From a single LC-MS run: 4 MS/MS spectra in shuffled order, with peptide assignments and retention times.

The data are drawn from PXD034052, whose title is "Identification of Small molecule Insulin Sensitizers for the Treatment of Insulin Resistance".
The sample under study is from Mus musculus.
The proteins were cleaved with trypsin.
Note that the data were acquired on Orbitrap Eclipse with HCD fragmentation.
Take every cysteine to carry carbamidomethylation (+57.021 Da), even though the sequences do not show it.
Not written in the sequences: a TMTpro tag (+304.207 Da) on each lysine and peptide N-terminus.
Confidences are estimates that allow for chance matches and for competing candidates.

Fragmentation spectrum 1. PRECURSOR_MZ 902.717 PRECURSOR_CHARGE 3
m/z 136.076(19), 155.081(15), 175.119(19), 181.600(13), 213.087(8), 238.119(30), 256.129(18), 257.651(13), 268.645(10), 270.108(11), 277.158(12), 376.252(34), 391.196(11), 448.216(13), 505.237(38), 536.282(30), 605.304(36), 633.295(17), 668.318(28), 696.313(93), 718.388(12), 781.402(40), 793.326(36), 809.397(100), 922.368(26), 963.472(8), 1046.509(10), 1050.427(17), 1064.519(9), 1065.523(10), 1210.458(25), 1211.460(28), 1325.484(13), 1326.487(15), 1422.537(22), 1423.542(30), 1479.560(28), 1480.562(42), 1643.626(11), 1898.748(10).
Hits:
  ACCLPGTYGPDCQECQGGSER (0.99)
Assigned peaks:
136.08: imm. Y
155.08: int(PG)
175.12: y1
213.09: int(PD)
238.12: int(PGT-H2O)
256.13: int(PGT)
270.11: int(GPD)
376.25: b1
391.20: y3
448.22: y4
505.24: y5
536.28: b2
633.30: y6
668.32: a3
696.31: b3
781.40: a4
793.33: y7
809.40: b4
922.37: y8
963.47: b6
1046.51: b7-H2O
1050.43: y9
1064.52: b7
1065.52: b7 M+1
1210.46: y10
1211.46: y10 M+1
1325.48: y11
1326.49: y11 M+1
1422.54: y12
1423.54: y12 M+1
1479.56: y13
1480.56: y13 M+1
RT: 10.6 min

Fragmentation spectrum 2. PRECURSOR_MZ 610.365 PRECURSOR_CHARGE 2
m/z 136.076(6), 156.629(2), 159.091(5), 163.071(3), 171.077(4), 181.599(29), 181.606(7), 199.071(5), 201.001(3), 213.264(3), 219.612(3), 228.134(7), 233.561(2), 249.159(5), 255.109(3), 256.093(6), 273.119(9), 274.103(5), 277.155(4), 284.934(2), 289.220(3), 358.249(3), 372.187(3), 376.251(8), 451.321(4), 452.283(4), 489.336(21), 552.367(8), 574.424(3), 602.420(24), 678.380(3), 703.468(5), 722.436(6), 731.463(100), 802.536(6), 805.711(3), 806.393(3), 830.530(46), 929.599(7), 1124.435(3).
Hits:
  ALLEVVQSG (0.99)
Assigned peaks:
163.07: y2
228.13: int(VQ)
273.12: y3-H2O
274.10: y3-NH3
372.19: y4-H2O
376.25: b1
489.34: b2
574.42: a3
602.42: b3
703.47: a4
731.46: b4
802.54: a5
830.53: b5
929.60: b6
RT: 48.0 min

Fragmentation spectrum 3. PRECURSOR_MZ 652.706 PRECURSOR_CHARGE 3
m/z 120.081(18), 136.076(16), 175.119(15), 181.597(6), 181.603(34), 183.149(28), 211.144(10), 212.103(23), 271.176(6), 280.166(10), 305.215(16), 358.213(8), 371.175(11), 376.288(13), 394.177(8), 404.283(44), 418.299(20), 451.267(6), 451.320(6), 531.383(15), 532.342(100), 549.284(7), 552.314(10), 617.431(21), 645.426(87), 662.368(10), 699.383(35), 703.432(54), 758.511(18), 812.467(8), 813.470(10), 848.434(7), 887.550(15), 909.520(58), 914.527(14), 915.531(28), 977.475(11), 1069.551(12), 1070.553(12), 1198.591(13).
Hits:
  VQLIECPIFTYLR (0.99)
Assigned peaks:
120.08: imm. F
136.08: imm. Y
175.12: y1
183.15: int(PI-CO)
211.14: int(PI)
271.18: y2-NH3
305.22: intact tag
358.21: int(PIF)
371.18: int(CPI)
376.29: a1
404.28: b1
451.27: y3
532.34: b2
552.31: y4
617.43: a3
645.43: b3
699.38: y5
758.51: b4
812.47: y6
887.55: b5
909.52: y7
1069.55: y8
1070.55: y8 M+1
1198.59: y9
RT: 82.1 min

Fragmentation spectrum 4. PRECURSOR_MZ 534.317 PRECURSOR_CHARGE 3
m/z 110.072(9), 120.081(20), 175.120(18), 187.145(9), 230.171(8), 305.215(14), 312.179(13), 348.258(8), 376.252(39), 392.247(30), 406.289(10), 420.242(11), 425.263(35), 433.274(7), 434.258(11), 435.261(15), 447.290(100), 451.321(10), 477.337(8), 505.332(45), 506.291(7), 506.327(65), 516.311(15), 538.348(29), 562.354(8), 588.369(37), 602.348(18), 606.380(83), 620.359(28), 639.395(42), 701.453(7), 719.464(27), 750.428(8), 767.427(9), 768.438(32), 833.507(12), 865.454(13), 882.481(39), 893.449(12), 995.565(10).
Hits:
  SLTLNETILHR (0.99)
Assigned peaks:
110.07: imm. H
175.12: y1
305.22: intact tag
312.18: y2
392.25: b1
425.26: y3
477.34: a2
505.33: b2
538.35: y4
588.37: b3-H2O
606.38: b3
639.40: y5
701.45: b4-H2O
719.46: b4
750.43: y6-H2O
768.44: y6
833.51: b5
865.45: y7-NH3
882.48: y7
995.57: y8
RT: 27.5 min